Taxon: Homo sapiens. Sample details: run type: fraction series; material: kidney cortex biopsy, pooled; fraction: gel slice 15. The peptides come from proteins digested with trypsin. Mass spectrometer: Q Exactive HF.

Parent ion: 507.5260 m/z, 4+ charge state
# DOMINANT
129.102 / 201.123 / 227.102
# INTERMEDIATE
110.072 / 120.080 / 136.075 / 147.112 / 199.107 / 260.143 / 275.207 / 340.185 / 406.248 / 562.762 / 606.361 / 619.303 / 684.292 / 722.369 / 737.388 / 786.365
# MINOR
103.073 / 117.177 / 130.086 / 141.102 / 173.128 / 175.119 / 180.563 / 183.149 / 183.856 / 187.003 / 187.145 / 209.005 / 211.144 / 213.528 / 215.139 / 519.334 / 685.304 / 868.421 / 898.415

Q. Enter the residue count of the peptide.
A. Peptide length = 18 residues.

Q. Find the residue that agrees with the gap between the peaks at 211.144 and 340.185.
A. Taking the difference yields 129.041, in agreement with glutamate (E), residue mass 129.043.

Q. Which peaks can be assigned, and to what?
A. 147.112 (y(1) +K) | 275.207 (y(2) +K) | 406.248 (y(3) +M) | 519.334 (y(4) +I) | 606.361 (y(5) +S) | 737.388 (y(13)++) | 211.144 (b(2) +LP) | 340.185 (b(3) +E) | 619.303 (b(11)++) | 129.102 (y(1)-H2O) | 130.086 (y(1)-NH3) | 868.421 (b(16)-NH3++) | 183.149 (a(2)) | 684.292 (int PAERDD)

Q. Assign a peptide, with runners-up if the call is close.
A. LPELTPAERDDLASIMKK (confidence 0.99)